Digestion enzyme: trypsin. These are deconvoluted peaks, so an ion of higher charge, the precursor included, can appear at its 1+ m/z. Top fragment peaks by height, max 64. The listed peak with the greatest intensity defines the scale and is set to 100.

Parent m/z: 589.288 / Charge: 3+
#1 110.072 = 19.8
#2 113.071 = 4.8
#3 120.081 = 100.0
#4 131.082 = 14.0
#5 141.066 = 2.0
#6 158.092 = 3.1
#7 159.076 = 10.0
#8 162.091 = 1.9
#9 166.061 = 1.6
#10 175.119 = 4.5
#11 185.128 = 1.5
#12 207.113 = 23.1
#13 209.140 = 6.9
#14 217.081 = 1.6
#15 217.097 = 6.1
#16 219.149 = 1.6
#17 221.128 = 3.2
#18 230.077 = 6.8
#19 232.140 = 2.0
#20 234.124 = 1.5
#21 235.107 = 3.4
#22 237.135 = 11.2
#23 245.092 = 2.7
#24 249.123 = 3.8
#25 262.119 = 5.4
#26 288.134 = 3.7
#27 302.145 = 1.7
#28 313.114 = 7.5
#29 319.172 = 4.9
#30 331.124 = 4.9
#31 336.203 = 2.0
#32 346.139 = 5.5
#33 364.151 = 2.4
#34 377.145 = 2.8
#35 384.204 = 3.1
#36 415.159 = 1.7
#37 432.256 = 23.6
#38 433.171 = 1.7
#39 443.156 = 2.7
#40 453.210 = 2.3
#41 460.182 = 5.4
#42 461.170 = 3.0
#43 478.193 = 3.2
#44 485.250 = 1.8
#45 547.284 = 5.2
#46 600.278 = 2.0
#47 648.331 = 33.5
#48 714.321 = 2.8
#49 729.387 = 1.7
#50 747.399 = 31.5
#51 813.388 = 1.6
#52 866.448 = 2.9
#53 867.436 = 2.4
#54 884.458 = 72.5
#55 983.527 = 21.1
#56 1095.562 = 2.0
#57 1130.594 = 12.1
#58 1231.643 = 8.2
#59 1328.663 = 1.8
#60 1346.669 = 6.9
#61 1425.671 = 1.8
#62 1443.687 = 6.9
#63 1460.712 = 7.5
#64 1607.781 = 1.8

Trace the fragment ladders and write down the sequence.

Taking the precursor at m/z 589.288 with its charge of 3+, we get a neutral mass of 1764.842 Da.

y series, C-terminal residue first, counted from water plus a proton (19.018):
y1 175.119: +156.101 = R
y2 232.140: +57.021 = G
y3 319.172: +87.032 = S
y4 432.256: +113.084 = L/I
y5 547.284: +115.028 = D
y6 648.331: +101.047 = T
y7 747.399: +99.068 = V
y8 884.458: +137.059 = H
y9 983.527: +99.069 = V
y10 1130.594: +147.067 = F
y11 1231.643: +101.049 = T
y12 1346.669: +115.026 = D
y13 1460.712: +114.043 = N
y14 1607.781: +147.069 = F
Delta mass, final y ion to intact peptide (MH+): 158.07 = a gap that may be A + S, or G + T (this step gives no order)

From these steps alone: {158.07}FNDTFVHVTDLSGR. L is written for L/I.

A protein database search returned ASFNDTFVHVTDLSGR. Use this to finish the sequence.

The gap of 158.07 is AS, calculated 158.069.
The peptide's calculated mass is 1764.843 Da.

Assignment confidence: 99%
Fragment matches:
mz,ion
120.081,imm(F)
884.458,y8
648.331,y6
747.399,y7
432.256,y4
207.113,internal-SF-CO
983.527,y9
110.072,imm(H)
131.082,a2
1130.594,y10
237.135,internal-VH
159.076,b2
1231.643,y11
313.114,internal-NDT-H2O
1460.712,y13
1346.669,y12
209.140,internal-VH-CO
1443.687,y13-NH3
230.077,internal-ND
217.097,internal-SF-H2O
346.139,internal-DTF-H2O
262.119,internal-FN
547.284,y5
319.172,y3
331.124,internal-NDT
175.119,y1
249.123,internal-TF
288.134,b3-H2O
235.107,internal-SF
221.128,internal-TF-CO
478.193,internal-FNDT
384.204,internal-FVH
158.092,y1-NH3
866.448,y8-H2O
377.145,internal-FND
867.436,y8-NH3
364.151,internal-DTF
453.210,internal-HVTD
141.066,b2-H2O
232.140,y2
336.203,internal-VHV
485.250,internal-TFVH
1607.781,y14
1328.663,y12-H2O
302.145,y3-NH3
729.387,y7-H2O
217.081,internal-DT
234.124,internal-FN-CO